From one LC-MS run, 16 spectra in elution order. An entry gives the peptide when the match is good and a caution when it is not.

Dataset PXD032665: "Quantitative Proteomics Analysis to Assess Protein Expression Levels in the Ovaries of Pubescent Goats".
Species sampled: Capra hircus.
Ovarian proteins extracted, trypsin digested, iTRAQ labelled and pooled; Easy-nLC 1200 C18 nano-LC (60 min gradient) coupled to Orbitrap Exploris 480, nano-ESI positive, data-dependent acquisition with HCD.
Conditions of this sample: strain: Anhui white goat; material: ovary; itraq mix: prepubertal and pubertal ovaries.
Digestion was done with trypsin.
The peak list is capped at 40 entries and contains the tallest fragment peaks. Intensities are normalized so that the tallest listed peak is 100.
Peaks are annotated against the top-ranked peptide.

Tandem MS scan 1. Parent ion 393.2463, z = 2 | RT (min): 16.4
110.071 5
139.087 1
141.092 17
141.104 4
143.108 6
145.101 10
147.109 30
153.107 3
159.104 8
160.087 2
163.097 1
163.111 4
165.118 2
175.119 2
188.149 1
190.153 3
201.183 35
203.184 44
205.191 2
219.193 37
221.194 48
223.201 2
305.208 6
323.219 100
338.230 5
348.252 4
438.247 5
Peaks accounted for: none made
Shortlist: unknown

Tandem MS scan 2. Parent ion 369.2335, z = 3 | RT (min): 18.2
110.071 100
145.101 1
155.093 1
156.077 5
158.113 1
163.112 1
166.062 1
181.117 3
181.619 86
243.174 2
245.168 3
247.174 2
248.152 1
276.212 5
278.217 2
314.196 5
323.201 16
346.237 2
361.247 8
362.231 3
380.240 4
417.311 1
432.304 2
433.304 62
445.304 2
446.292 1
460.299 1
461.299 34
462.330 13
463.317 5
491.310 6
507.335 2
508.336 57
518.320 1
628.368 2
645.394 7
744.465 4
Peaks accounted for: none made
Shortlist: unassigned

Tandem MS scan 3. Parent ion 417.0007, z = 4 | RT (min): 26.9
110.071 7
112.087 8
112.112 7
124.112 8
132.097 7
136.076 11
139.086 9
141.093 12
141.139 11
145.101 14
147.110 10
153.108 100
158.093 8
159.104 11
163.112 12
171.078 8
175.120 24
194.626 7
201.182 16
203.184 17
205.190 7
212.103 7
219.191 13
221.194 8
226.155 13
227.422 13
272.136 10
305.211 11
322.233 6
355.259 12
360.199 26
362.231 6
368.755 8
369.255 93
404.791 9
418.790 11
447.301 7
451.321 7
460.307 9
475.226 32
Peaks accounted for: none made
Shortlist: no peptide assigned

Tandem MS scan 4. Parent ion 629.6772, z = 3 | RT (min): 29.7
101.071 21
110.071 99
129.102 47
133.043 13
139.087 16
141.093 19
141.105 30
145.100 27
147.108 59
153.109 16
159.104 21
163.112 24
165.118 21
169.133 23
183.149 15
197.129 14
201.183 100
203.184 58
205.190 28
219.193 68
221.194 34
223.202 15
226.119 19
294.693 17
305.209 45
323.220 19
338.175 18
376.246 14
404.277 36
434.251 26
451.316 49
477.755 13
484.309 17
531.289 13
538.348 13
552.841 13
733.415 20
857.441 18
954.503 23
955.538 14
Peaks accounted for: 404.277 b1; 954.503 y9; 101.071 immonium Q; 733.415 b5; 857.441 y8; 531.289 y5; 477.755 y9 2+
Shortlist: {"(itraq8)-VQGSGVTPPQTPTGTR": "75%"}

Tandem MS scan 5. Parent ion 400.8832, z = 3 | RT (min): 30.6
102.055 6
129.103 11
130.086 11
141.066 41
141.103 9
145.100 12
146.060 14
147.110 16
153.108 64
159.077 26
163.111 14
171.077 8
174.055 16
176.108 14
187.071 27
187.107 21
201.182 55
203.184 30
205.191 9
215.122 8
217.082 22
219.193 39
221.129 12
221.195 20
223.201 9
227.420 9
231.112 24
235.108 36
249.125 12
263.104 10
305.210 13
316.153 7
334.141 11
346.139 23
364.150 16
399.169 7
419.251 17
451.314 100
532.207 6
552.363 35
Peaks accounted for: none made
Shortlist: no reliable match

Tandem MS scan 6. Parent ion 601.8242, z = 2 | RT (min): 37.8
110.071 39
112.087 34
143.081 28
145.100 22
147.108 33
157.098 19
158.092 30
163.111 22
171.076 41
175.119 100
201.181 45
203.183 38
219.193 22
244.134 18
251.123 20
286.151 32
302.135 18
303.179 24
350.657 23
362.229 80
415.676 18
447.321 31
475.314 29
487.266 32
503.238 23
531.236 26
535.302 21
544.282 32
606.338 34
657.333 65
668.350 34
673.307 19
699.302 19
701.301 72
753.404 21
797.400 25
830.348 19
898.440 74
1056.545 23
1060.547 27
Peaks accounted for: 175.119 y1; 668.350 y5; 606.338 b3; 112.087 immonium R-NH3; 286.151 y2-NH3; 158.092 y1-NH3; 797.400 y6; 303.179 y2; 535.302 b2; 753.404 b4
Shortlist: {"(itraq8)-TEAFFQR": "90%"}
PTMs: an iTRAQ 8-plex tag on the N-terminus; Calculated monoisotopic mass: 1201.6398 Da; Mass error: -5.0 ppm; Order taken from the database: none

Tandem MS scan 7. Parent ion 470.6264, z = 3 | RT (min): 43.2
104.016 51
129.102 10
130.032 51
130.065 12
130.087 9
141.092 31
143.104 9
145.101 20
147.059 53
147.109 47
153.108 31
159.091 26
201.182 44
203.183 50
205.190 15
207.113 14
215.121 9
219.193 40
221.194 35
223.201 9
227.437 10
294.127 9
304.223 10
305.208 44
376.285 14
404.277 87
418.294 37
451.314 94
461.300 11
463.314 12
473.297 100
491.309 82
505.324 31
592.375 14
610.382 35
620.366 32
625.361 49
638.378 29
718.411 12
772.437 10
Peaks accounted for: none made
Shortlist: unknown

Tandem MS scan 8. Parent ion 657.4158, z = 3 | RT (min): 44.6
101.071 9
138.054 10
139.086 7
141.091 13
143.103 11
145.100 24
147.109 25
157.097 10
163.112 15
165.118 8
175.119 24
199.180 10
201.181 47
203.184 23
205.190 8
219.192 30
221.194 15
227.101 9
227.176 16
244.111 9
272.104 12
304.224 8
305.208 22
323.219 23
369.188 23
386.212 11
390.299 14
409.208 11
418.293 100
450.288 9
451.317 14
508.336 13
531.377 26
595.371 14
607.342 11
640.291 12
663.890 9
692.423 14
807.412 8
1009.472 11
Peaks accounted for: 418.293 b1; 531.377 b2; 305.208 intact tag; 451.317 y1; 390.299 a1; 663.890 y8 2+
Shortlist: {"(itraq8)-LLLLWRGSIYK(itraq8)": "80%"}

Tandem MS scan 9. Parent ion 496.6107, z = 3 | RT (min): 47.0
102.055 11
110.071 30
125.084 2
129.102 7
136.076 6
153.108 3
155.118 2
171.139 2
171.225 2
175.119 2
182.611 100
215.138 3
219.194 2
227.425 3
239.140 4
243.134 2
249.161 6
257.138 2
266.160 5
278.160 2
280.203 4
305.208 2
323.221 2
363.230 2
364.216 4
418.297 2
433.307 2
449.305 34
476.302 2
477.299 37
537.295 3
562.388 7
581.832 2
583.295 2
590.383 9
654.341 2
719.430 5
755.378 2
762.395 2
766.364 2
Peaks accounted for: none made
Shortlist: no reliable match

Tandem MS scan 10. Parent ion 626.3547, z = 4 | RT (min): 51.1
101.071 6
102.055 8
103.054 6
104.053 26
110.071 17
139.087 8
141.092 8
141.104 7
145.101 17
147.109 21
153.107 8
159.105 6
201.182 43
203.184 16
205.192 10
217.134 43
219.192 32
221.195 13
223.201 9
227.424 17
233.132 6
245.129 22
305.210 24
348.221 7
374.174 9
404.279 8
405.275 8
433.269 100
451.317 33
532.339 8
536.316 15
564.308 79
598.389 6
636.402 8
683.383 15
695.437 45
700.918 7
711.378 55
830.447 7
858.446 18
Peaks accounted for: 433.269 b1; 564.308 b2; 711.378 b3; 695.437 y3; 217.134 int(FP-CO); 451.317 y1; 104.053 immonium M; 305.210 intact tag; 245.129 int(FP); 858.446 b4; 536.316 a2; 683.383 a3; 636.402 y6 2+; 405.275 a1; 102.055 immonium E; 830.447 a4; 348.221 y3 2+; 700.918 y7 2+; 101.071 immonium Q; 598.389 y2
Shortlist: {"(itraq8)-QMFFPFESGK(itraq8)PFK(itraq8)": "98%"}
PTMs: an iTRAQ 8-plex tag on the N-terminus, an iTRAQ 8-plex tag on K10 and an iTRAQ 8-plex tag on K13; Calculated monoisotopic mass: 2501.3909 Da; Mass error: -0.5 ppm; Order taken from the database: P5-F6, S8-K10

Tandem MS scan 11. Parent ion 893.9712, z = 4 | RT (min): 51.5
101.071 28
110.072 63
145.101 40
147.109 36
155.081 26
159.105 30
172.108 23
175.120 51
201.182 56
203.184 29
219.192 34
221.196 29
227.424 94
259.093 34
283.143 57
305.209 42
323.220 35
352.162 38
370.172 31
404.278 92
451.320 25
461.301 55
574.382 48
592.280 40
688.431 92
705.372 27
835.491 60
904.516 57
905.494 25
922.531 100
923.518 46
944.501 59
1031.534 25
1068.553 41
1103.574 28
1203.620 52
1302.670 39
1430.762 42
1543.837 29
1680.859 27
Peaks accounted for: 922.531 b6; 688.431 b4; 404.278 b1; 110.072 immonium H; 835.491 b5; 944.501 y8; 904.516 b6-H2O; 283.143 int(PGQ); 461.301 b2; 1203.620 y11; 175.120 y1; 574.382 b3; 1430.762 y13; 1302.670 y12; 370.172 int(SPGQ); 1543.837 y14; 101.071 immonium Q; 1680.859 y15; 155.081 int(PG); 905.494 b6-NH3; 1031.534 y9
Shortlist: {"(itraq8)-VGLNFSPGQSFPASQAHLQVTASPQSLC(cam)ALR": "90%"}
PTMs: an iTRAQ 8-plex tag on the N-terminus and carbamidomethylation on C28; Calculated monoisotopic mass: 3571.8512 Da; Mass error: +1.2 ppm; Order taken from the database: P7-A16, T21-A22, P24-L30

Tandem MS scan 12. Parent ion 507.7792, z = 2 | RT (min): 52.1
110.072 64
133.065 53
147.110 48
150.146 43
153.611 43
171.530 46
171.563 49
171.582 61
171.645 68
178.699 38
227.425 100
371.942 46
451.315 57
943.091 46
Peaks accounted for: none made
Shortlist: no reliable match

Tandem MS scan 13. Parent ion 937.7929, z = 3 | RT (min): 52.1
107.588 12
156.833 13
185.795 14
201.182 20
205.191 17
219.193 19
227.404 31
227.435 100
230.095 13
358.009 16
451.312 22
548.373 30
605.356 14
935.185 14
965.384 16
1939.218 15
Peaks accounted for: none made
Shortlist: unknown

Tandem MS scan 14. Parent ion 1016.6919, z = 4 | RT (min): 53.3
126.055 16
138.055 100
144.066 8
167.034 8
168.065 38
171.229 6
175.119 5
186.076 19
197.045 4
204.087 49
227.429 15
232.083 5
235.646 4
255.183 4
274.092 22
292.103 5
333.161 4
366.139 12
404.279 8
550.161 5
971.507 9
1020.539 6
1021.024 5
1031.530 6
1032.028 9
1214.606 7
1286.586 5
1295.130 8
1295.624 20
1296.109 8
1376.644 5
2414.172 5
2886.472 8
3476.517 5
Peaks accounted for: none made
Shortlist: not identified

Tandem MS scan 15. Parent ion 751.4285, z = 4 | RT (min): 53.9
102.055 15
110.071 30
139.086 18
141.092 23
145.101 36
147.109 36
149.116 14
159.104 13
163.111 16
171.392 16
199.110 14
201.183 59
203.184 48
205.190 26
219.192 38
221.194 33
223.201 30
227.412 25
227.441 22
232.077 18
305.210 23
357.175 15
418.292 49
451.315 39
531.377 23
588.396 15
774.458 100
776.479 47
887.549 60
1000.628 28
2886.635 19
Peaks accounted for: 774.458 b5; 887.549 b6; 418.292 b1; 776.479 y4; 451.315 y1; 1000.628 b7; 305.210 intact tag; 531.377 b2; 588.396 b3; 102.055 immonium E; 357.175 int(LGAD)
Shortlist: {"(itraq8)-ILGADLIFAC(cam)GETEK(itraq8)PEVK(itraq8)": "90%"}
PTMs: an iTRAQ 8-plex tag on the N-terminus, carbamidomethylation on C10, an iTRAQ 8-plex tag on K15 and an iTRAQ 8-plex tag on K19; Calculated monoisotopic mass: 3001.6926 Da; Mass error: -2.6 ppm; Protein: Microtubule actin crosslinking factor 1 (MACF1, A0A452DY71); Order taken from the database: A4-D5, F8-K15, P16-V18

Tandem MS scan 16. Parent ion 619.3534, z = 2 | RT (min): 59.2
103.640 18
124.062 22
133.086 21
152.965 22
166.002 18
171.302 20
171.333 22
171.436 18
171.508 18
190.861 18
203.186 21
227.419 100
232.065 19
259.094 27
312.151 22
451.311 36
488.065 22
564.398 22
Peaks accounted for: none made
Shortlist: unassigned